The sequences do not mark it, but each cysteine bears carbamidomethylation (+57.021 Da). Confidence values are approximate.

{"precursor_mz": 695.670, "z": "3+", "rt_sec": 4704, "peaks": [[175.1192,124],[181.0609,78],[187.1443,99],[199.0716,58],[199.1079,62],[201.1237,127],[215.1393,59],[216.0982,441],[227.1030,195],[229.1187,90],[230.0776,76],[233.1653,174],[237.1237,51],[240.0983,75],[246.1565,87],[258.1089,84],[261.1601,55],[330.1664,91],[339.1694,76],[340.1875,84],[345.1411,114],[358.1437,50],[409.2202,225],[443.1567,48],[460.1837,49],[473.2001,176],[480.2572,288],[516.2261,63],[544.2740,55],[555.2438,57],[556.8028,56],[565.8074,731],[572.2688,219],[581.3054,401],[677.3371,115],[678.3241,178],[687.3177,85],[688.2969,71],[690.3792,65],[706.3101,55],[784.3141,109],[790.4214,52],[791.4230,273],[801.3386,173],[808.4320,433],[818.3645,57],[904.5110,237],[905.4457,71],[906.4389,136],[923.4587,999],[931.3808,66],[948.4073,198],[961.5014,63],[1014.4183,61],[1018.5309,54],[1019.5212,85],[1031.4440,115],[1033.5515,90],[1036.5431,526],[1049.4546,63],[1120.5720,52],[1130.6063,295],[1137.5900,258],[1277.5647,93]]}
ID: SQEQVDNFTLDINTAYAR [very strong, 99%]
Modified residues: none
Explained intensity: 69%
Measured neutral mass: 2083.988 Da
Peak identities: 923.4587: y8+, 1036.5431: y9+, 216.0982: b2+, 808.4320: y7+, 581.3054: y5+, 480.2572: y4+, 1137.5900: y10+, 409.2202: y3+, 572.2688: b5+, 948.4073: b8+, 678.3241: y6-NH3+, 473.2001: b4+, 801.3386: b7+, 906.4389: y8-NH3+, 201.1237: internal LD-CO, 175.1192: y1+, 677.3371: y6-H2O+, 1031.4440: b9-H2O+, 345.1411: b3+, 784.3141: b7-NH3+, 187.1443: internal TL-CO, 1277.5647: b11+, 330.1664: internal TLD, 229.1187: internal LD, 246.1565: y2+, 1019.5212: y9-NH3+, 258.1089: internal QE, 230.0776: internal DN, 339.1694: y6-H2O++, 240.0983: internal QE-H2O, 905.4457: y8-H2O+, 931.3808: b8-NH3+, 1049.4546: b9+, 215.1393: internal TL, 199.0716: b2-NH3+, 555.2438: b5-NH3+, 544.2740: a5+, 1018.5309: y9-H2O+, 790.4214: y7-H2O+, 1120.5720: y10-NH3+

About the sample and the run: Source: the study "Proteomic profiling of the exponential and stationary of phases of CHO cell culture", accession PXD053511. The specimen is from Cricetulus griseus. Sample details: strain: CHO-K1GS (non-antibody producing); material: cell pellet; medium: CD FortiCHO with 4 mM L-glutamine; treatment: cycloheximide before harvest; dose: 100 µg/ml for 5 min; time: 96 h (exponential phase). The proteins underwent trypsin digestion. Note that the data were acquired on Orbitrap Eclipse with HCD fragmentation.